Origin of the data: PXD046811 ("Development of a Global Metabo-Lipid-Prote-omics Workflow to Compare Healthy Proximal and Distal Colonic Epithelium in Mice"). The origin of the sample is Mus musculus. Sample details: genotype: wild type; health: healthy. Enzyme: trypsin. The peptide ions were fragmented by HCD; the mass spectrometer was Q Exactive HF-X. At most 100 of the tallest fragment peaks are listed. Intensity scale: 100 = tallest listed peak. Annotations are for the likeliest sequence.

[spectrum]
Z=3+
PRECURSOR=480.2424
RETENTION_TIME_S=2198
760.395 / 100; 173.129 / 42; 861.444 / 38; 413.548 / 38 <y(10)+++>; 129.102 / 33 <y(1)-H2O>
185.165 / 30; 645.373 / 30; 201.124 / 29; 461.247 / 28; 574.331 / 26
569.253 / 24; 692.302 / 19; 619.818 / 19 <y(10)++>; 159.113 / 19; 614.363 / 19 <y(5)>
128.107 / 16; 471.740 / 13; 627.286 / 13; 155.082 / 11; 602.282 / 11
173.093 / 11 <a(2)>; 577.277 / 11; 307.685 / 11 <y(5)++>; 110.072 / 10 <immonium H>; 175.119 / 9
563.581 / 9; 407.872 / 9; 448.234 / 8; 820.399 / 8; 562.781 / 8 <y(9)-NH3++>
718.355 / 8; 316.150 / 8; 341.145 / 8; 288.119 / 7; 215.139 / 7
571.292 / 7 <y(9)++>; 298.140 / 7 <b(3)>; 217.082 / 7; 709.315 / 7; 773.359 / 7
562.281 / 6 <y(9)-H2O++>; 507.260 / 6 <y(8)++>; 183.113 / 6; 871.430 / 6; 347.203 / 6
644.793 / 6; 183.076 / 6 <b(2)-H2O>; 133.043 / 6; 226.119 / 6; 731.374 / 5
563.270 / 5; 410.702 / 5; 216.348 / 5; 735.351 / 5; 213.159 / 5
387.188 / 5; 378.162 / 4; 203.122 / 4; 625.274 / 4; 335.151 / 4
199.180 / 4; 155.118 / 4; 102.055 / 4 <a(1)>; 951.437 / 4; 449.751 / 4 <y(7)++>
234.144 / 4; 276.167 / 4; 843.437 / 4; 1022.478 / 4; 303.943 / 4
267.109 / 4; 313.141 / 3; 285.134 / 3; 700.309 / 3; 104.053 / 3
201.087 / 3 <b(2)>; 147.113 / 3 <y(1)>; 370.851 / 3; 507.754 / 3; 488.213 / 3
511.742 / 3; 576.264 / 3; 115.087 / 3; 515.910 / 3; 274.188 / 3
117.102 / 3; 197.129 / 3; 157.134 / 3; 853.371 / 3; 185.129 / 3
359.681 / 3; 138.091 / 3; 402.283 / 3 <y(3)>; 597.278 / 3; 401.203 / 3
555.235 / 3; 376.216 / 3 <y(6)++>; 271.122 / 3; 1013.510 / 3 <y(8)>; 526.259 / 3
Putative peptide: EAPQDFHPDRVK
Conf.: 90%
Mods: none
Elemental formula: C63H95N19O20
Monoisotopic mass: 1437.7001 Da
Mass error: +3.7 ppm
Intensity explained: 21%
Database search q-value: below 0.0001
From protein: Filamin-A (Flna, Q8BTM8)
Location: 665-676
Taxon: Mus musculus
Residues whose order the peaks leave open: E1-A2, P8-D9, R10-V11
Apparently also in the isolation window: VTDALNATR (2+, m/z 480.76): 175.119 y(1); 201.124 b(2); 276.167 y(2); 316.150 b(3); 347.203 y(3); 387.188 b(4); 461.247 y(4); 574.331 y(5); 645.373 y(6); 760.395 y(7); 861.444 y(8)